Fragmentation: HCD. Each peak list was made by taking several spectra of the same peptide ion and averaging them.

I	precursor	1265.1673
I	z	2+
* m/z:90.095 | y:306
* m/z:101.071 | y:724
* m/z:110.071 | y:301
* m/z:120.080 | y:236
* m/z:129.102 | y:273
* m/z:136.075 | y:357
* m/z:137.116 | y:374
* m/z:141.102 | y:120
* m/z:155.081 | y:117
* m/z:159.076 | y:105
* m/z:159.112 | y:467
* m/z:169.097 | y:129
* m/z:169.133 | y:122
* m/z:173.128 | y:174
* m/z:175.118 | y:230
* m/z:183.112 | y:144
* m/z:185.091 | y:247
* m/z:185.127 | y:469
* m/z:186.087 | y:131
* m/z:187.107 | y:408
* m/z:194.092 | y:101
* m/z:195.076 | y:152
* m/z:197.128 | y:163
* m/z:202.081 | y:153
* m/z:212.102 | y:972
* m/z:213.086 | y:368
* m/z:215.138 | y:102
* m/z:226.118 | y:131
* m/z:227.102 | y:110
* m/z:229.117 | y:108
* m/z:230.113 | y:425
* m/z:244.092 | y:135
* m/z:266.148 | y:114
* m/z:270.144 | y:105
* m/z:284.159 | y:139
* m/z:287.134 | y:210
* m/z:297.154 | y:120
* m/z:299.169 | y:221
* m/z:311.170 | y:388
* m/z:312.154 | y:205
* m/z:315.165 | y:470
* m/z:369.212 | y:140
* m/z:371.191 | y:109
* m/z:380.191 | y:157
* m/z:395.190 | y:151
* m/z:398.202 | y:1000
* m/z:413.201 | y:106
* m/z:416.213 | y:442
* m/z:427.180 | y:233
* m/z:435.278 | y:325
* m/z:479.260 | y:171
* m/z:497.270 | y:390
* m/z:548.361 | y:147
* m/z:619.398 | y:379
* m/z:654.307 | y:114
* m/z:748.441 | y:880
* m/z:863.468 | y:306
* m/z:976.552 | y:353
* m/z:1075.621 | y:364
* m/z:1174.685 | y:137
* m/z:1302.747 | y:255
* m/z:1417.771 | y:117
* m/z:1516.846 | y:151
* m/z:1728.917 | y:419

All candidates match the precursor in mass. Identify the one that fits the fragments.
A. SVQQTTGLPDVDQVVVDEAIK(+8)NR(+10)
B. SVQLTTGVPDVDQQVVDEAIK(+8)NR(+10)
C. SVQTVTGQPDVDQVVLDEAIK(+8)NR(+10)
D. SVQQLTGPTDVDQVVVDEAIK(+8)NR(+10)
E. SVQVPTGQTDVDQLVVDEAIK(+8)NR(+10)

The answer is SVQTVTGQPDVDQVVLDEAIK(+8)NR(+10), option C. The matched b and y ions number 9 for A, 9 for B, 17 for C, 9 for D and 13 for E.

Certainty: 0.99
Fragment annotation: 101.07 [immonium Q], 159.08 [TG internal], 159.11 [a2], 169.10 [b2-H2O], 185.09 [PD-CO internal], 185.13 [y1], 186.09 [GQ internal], 187.11 [b2], 212.10 [QT-H2O internal], 213.09 [PD internal], 226.12 [QP internal], 229.12 [LD internal], 230.11 [QT internal], 244.09 [DQ internal], 287.13 [TGQ internal], 297.15 [b3-H2O], 299.17 [y2], 312.15 [PDV internal], 315.17 [b3], 398.20 [b4-H2O], 416.21 [b4], 427.18 [PDVD internal], 435.28 [y3], 497.27 [b5-H2O], 548.36 [y4], 619.40 [y5], 654.31 [PDVDQV internal], 748.44 [y6], 863.47 [y7], 976.55 [y8], 1075.62 [y9], 1174.69 [y10], 1302.75 [y11], 1417.77 [y12], 1516.85 [y13], 1728.92 [y15]